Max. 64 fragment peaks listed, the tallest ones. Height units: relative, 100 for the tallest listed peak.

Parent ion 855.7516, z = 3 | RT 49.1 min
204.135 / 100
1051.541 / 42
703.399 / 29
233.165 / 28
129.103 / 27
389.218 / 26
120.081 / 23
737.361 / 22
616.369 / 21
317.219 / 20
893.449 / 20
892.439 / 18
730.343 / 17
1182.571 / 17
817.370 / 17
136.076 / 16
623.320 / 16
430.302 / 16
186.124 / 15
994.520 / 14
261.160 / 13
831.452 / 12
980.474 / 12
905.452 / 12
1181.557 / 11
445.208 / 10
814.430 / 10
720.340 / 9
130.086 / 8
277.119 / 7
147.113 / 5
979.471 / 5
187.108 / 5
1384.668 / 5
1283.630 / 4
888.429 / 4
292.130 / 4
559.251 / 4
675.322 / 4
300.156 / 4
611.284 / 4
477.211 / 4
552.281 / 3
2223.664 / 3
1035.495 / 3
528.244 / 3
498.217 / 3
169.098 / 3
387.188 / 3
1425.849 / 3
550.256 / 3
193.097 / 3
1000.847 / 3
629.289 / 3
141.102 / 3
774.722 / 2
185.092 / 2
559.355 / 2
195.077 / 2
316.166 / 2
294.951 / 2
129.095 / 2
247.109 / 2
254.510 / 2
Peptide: FIQYANPAFETTMGYQSGELIGK
Match confidence: confident
Also possible: none close
Modifications: none
Error: +2.8 ppm
Residues whose order the peaks leave open: F1-I2, P7-A8, F9-E10, G18-E19
Peak labels: 120.08 Imm-F, 129.10 y1-H2O, 130.09 y1-NH3, 136.08 Imm-Y, 141.10 int PA-CO, 147.11 y1, 169.10 int PA, 186.12 y2-H2O, 187.11 y2-NH3, 204.14 y2, 233.17 a2, 261.16 b2, 277.12 int FE, 292.13 int QY, 300.16 int GEL, 316.17 int PAF, 317.22 y3, 387.19 int SGEL, 389.22 b3, 430.30 y4, 445.21 int PAFE, 477.21 int QYAN, 552.28 b4, 616.37 y6, 623.32 b5, 703.40 y7, 720.34 b6-NH3, 737.36 b6, 814.43 y8-NH3, 831.45 y8, 888.43 b8-NH3, 905.45 b8, 994.52 y9, 1035.50 b9-NH3, 1051.54 y10, 1181.56 b10, 1182.57 y11, 1283.63 y12, 1384.67 y13

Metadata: Sampled organism(s): Homo sapiens. The digestion used trypsin. The technique used to fragment the peptides was HCD.